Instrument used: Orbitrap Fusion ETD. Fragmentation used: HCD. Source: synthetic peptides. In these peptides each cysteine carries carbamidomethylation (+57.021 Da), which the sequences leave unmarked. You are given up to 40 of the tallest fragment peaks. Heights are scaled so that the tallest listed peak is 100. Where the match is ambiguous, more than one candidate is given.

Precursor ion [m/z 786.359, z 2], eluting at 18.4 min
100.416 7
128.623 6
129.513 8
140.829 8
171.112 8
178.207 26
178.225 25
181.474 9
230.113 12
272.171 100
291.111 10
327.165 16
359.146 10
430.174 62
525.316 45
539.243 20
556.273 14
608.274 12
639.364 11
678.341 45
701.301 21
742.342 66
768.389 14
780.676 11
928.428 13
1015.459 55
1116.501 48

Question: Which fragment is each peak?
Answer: y2 = 272.171, y9 = 1015.459, y10 = 1116.501, y5 = 525.316, b5-H2O = 539.243, internal-PTQ = 327.165, y7 = 768.389, y8 = 928.428, internal-TQ = 230.113, y6 = 639.364

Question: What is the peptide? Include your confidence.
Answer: EPTQTSCENPGVPR
Reliability: 99%
Alternatives: -

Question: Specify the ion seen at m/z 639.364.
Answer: The peak at m/z 639.364 belongs to y6, i.e. the last 6 residues (NPGVPR), charge 1+.

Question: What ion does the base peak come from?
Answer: m/z 272.171 is identified as y2, representing the last 2 residues (PR), charge 1+.

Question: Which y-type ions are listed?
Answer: y2, y5, y6, y7, y8, y9 and y10.